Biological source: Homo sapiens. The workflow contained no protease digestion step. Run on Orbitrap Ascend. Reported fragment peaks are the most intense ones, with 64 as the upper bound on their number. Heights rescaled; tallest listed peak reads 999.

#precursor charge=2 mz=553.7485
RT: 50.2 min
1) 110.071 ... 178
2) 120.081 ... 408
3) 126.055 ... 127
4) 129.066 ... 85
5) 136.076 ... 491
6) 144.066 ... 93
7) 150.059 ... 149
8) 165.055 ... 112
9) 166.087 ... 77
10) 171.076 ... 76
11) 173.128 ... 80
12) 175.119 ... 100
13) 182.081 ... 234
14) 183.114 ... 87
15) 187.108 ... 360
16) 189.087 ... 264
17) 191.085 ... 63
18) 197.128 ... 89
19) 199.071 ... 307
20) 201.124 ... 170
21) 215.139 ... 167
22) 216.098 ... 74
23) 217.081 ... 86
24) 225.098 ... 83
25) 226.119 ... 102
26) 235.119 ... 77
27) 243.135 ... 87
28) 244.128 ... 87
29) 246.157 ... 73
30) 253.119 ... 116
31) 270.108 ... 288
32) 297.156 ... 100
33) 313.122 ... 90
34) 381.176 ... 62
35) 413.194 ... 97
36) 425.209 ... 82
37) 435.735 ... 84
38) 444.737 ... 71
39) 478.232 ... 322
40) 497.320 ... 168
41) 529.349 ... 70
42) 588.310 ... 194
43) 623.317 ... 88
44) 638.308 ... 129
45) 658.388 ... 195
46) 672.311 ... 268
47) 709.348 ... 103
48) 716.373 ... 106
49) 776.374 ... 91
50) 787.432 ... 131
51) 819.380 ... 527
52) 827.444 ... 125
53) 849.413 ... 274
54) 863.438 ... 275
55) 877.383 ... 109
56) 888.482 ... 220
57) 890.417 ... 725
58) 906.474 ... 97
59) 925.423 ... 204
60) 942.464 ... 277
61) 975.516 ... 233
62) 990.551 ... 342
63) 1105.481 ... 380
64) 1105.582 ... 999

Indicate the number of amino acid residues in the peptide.
Number of residues: 10.

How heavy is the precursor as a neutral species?
With 1.00728 as the proton mass, (m/z − 1.00728) × 2 = 1105.482 Da.

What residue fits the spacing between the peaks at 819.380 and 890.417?
Gap of 71.037 observed, consistent with residue mass 71.037 for alanine (A).

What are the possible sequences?
DTAFGHPQAY
Confidence: very high

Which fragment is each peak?
m/z 182.08: y1
m/z 253.12: y2
m/z 381.18: y3
m/z 478.23: y4
m/z 672.31: y6
m/z 819.38: y7
m/z 890.42: y8
m/z 217.08: b2
m/z 925.42: b9
m/z 199.07: b2-H2O
m/z 270.11: b3-H2O
m/z 189.09: a2
m/z 297.16: int(PQA)
m/z 413.19: int(AFGH)
m/z 110.07: H immonium
m/z 120.08: F immonium
m/z 136.08: Y immonium